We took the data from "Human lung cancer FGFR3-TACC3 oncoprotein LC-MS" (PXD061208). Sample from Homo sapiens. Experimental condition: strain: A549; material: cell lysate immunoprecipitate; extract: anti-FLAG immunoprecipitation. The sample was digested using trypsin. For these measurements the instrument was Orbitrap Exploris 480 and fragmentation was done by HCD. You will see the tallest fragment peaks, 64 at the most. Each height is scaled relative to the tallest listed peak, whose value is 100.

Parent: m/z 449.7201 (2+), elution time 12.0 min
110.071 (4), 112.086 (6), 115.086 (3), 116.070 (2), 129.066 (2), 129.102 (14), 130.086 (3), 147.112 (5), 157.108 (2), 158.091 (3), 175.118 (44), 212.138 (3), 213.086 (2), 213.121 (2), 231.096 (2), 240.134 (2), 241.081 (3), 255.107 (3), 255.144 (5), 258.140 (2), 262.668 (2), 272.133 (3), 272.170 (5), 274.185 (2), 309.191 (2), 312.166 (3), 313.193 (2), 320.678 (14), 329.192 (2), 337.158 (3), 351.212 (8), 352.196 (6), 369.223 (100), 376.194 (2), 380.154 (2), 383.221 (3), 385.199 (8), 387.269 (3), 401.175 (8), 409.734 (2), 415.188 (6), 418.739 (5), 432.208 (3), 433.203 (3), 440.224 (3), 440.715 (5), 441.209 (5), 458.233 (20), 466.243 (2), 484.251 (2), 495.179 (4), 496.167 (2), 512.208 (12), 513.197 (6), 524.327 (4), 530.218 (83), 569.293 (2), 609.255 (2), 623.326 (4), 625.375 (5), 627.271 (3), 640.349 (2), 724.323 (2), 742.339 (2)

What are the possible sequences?
EERDPPR
Conf.: secure

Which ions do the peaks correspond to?
112.086 → Imm-R-NH3
157.108 → y1-H2O
158.091 → y1-NH3
175.118 → y1
213.086 → internal DP
231.096 → a2
241.081 → b2-H2O
255.144 → y2-NH3
272.133 → internal RD
272.170 → y2
312.166 → y5-NH3++
320.678 → y5++
351.212 → y3-H2O
352.196 → y3-NH3
369.223 → y3
376.194 → y6-H2O++
385.199 → y6++
401.175 → internal ERD
415.188 → b3
440.715 → p-H2O++
441.209 → p-NH3++
466.243 → y4-H2O
484.251 → y4
512.208 → b4-H2O
513.197 → b4-NH3
530.218 → b4
609.255 → b5-H2O
623.326 → y5-NH3
627.271 → b5
640.349 → y5
724.323 → b6

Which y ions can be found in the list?
y1, y2, y3, y4, y5 and y6.

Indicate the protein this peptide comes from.
Eukaryotic translation initiation factor 3 subunit A (EIF3A, Q14152), residues 1322 to 1328.

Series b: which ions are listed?
b3, b4, b5 and b6.

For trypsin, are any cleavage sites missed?
Missed cleavages: 1; C-terminal to R3.